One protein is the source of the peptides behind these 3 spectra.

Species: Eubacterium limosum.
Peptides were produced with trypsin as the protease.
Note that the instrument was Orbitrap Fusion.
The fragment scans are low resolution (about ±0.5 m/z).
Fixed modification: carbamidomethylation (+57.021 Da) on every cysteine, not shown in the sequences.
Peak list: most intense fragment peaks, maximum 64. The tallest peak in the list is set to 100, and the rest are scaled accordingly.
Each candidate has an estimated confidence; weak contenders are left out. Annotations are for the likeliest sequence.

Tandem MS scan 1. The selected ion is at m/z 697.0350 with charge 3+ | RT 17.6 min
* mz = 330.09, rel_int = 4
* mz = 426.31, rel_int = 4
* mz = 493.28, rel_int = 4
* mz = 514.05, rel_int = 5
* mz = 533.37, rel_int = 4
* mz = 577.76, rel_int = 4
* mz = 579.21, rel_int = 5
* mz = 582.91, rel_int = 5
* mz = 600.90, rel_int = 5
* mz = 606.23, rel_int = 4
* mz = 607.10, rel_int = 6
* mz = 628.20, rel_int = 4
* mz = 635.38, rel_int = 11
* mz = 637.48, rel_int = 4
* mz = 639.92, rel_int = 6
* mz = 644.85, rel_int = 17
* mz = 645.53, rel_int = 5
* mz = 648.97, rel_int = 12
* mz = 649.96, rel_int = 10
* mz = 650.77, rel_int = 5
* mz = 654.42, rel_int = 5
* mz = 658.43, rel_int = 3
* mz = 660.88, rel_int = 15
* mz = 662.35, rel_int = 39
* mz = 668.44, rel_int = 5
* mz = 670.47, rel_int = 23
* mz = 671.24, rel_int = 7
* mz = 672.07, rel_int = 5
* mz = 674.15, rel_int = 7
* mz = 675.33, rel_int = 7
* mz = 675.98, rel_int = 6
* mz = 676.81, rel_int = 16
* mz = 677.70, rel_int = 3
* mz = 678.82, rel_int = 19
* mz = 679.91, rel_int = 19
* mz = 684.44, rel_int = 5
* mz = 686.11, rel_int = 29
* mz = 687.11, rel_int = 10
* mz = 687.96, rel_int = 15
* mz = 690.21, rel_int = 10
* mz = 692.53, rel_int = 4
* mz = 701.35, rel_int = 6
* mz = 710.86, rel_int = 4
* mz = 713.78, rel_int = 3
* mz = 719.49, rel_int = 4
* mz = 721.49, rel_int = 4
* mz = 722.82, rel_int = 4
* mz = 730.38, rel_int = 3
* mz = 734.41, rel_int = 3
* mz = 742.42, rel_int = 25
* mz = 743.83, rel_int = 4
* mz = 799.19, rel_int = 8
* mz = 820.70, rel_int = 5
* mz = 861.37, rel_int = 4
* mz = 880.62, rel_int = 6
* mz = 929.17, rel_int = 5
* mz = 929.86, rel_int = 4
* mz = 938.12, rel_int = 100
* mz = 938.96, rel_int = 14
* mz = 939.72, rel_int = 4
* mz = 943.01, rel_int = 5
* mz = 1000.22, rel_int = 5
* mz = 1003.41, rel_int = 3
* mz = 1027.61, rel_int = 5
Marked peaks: 635.38: y11(2+), 686.11: y12(2+) +T, 742.42: y13(2+) +L, 880.62: y15(2+) +YI, 938.12: y16(2+) +D, 330.09: b3 +TID, 493.28: b4 +Y, 606.23: b5 +I, 719.49: b6 +L, 676.81: y12-H2O(2+), 701.35: b6-H2O
Hits:
#1 TIDYILTDKPVGQFYTSK [0.99]

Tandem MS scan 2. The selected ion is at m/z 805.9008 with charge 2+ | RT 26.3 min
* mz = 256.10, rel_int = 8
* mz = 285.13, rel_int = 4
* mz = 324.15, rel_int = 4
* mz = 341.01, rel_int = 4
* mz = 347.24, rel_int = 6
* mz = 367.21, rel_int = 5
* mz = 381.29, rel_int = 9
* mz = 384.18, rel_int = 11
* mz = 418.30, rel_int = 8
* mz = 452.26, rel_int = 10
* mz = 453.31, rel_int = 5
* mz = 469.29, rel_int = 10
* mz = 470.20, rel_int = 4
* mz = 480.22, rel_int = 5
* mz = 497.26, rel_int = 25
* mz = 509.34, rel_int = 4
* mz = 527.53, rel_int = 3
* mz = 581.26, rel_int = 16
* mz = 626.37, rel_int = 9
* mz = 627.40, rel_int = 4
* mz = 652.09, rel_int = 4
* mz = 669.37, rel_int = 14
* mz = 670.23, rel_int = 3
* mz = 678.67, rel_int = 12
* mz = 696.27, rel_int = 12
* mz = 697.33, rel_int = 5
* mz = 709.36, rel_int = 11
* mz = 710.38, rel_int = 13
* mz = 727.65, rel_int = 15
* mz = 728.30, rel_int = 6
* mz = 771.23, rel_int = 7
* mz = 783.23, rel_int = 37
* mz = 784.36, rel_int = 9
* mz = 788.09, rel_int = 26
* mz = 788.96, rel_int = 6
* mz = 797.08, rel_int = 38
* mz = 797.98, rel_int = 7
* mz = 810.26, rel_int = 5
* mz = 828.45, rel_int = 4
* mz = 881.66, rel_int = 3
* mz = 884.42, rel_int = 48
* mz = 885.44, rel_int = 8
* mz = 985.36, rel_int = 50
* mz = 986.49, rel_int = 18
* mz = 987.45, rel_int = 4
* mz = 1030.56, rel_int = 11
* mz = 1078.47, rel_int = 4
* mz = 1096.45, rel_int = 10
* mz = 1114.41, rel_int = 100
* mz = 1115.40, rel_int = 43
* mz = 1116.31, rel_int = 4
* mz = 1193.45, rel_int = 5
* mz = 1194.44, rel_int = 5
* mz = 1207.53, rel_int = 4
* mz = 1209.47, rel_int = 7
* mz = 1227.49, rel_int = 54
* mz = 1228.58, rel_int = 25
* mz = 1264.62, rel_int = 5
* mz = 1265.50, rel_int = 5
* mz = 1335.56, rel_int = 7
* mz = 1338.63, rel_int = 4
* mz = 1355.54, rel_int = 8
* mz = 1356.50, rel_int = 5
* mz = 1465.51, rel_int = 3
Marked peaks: 347.24: y3 +AEK, 418.30: y4 +A, 581.26: y5 +Y, 696.27: y6 +D, 783.23: y7 +S, 884.42: y8 +T, 985.36: y9 +T, 1114.41: y10 +E, 1227.49: y11 +I, 1355.54: y12 +Q, 678.67: y12(2+), 256.10: b3 +VGV, 384.18: b4 +Q, 497.26: b5 +I, 626.37: b6 +E, 828.45: b8 +TT, 1030.56: b10 +SD, 1193.45: b11 +Y, 1264.62: b12 +A, 1335.56: b13 +A, 1096.45: y10-H2O, 1209.47: y11-H2O, 1338.63: y12-NH3, 669.37: y12-H2O(2+), 367.21: b4-NH3, 480.22: b5-NH3, 709.36: b7-H2O, 710.38: b7-NH3, 469.29: a5, 797.08: precursor-H2O(2+), 627.40: b6 iso1, 697.33: y6 iso1, 784.36: y7 iso1, 885.44: y8 iso1, 986.49: y9 iso1, 1115.40: y10 iso1, 1228.58: y11 iso1, 1356.50: y12 iso1
Hits:
#1 VGVQIETTSDYAAEK [0.99]

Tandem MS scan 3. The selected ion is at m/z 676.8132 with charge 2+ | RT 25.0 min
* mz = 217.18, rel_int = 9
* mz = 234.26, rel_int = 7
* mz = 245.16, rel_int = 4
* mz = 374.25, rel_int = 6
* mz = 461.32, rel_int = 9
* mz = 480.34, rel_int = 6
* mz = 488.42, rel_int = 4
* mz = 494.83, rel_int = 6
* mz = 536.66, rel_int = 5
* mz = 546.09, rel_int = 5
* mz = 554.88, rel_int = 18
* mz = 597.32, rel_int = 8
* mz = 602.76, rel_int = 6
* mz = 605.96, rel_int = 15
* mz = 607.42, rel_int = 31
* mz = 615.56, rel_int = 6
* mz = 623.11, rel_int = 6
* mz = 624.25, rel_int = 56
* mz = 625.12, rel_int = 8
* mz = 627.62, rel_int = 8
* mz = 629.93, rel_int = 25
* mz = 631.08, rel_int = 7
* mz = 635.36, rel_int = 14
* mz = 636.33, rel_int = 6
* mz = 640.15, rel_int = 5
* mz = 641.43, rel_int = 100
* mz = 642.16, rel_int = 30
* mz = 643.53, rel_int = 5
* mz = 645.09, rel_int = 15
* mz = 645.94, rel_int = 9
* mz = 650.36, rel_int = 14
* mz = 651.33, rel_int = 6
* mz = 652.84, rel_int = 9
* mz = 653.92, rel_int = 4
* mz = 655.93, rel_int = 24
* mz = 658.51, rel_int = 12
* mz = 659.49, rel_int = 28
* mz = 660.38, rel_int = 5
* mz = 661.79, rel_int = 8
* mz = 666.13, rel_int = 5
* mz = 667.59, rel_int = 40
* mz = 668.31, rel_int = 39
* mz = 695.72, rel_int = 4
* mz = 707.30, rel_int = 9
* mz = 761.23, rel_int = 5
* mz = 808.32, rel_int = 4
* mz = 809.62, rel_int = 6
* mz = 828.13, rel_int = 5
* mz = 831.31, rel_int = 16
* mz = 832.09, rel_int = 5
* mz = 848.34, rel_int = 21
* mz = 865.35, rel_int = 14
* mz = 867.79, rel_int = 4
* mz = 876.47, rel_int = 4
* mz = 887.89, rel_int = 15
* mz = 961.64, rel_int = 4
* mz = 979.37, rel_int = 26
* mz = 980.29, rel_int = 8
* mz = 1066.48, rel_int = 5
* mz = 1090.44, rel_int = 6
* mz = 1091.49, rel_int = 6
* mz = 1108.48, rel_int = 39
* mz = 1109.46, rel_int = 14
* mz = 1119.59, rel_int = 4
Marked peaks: 461.32: y4, 707.30: y6 +DM, 808.32: y7 +T, 865.35: y8 +G, 979.37: y9 +N, 1108.48: y10 +E, 554.88: y10(2+), 245.16: b2 +MI, 374.25: b3 +E, 761.23: b7, 848.34: y8-NH3, 1090.44: y10-H2O, 217.18: a2, 667.59: precursor-H2O(2+), 980.29: y9 iso1, 1109.46: y10 iso1
Hits:
#1 MIENGTDMNLSK [0.99]

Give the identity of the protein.
Basic amino acid ABC transporter substrate-binding protein (B2M23_17540, A0AAC9W4E4).

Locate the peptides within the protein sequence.
VGVQIETTSDYAAEK (147-161), MIENGTDMNLSK (162-173), TIDYILTDKPVGQFYTSK (188-205).

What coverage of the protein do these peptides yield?
Coverage 16% (45/273 residues).